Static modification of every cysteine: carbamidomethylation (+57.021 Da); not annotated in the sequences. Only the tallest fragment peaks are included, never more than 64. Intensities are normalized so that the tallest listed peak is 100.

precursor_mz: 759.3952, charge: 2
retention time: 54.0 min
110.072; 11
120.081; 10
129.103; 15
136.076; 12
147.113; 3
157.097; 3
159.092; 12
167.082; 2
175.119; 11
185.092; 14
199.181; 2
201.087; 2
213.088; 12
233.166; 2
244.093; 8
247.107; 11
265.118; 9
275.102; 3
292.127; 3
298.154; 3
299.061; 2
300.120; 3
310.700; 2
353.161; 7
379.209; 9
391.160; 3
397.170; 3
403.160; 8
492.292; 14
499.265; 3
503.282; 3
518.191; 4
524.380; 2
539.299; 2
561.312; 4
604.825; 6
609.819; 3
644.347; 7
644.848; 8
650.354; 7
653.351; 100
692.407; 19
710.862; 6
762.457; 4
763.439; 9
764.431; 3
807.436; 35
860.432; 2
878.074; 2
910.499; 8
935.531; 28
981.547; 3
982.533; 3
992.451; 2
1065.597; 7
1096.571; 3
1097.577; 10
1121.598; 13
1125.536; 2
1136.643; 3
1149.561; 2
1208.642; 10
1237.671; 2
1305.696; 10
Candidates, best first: {"PDPSWKDTVLGFR": "90%"}
Molecular formula: C70H104N18O20
Mass error: +5.5 ppm
Intensity explained: 63%
Bond coverage: 10 of 12
Protein match: D-amino-acid oxidase (DAO, P14920)
Protein positions: 103-115
Species: Homo sapiens
Measured neutral mass: 1516.776 Da
Stretches of unproven order: T8-V9, G11-F12
Annotated peaks: 175.119 [y1], 379.209 [y3], 492.292 [y4], 692.407 [y6], 807.436 [y7], 935.531 [y8], 1121.598 [y9], 561.312 [y9(2+)], 1208.642 [y10], 604.825 [y10(2+)], 1305.696 [y11], 653.351 [y11(2+)], 710.862 [y12(2+)], 213.088 [b2], 397.170 [b4], 644.347 [y11-18(2+)], 292.127 [b3-18], 185.092 [a2], 300.120 [int. DPS], 499.265 [int. PSWK], 120.081 [imm(F)], 159.092 [imm(W)], 644.848 [y11-18(2+) M+1]

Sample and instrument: Species: Homo sapiens. Fragmentation used: HCD.